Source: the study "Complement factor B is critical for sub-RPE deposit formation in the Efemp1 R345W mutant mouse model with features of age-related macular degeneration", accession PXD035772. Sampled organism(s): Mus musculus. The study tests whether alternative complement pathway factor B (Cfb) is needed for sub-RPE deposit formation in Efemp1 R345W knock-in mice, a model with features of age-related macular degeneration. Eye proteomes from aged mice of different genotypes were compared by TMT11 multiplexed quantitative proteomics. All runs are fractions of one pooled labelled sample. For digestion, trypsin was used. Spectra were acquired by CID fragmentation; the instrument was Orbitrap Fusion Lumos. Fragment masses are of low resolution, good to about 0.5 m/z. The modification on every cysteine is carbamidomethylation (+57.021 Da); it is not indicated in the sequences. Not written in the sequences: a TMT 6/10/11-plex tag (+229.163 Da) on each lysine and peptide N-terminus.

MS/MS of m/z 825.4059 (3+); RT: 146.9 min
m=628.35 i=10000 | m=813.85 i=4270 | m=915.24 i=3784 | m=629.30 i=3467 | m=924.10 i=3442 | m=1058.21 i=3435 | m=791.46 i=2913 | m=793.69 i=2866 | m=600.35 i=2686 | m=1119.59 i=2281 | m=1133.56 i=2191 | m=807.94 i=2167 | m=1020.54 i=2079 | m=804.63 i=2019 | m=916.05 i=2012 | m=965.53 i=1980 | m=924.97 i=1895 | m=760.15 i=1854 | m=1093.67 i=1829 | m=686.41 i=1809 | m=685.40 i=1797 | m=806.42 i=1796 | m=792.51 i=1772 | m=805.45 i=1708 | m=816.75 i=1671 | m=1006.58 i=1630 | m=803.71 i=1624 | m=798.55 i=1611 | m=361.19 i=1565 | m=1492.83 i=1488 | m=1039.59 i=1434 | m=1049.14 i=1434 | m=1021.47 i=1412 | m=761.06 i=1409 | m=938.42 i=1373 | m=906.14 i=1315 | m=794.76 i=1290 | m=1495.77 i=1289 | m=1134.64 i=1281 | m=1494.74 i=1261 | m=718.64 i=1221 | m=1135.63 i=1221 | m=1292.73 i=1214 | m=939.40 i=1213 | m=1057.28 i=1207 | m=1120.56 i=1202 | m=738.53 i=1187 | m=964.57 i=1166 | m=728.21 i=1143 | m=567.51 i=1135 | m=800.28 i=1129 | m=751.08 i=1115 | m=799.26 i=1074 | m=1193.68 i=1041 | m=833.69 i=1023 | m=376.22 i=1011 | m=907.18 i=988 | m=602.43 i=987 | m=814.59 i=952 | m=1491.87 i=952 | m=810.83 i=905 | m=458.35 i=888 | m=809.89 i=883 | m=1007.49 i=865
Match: DLYANN[+0.9840]VLSGGTTM[+15.9949]YPGIADR [0.75] or DLYAN[+0.9840]NVLSGGTTM[+15.9949]YPGIADR [0.10]
Observed mass: 2473.196 Da
Fragment ions, taking the likeliest candidate:
y3 361.19
b2 458.35
y6 628.35
y6 isotope 629.30
b12²⁺ 718.64
y7 791.46
y7 isotope 792.51
b5 806.42
b15-H2O²⁺ 915.24
b15²⁺ 924.10
y8 938.42
b7 1020.54
y9 1039.59
b8 1133.56
b8 isotope 1134.64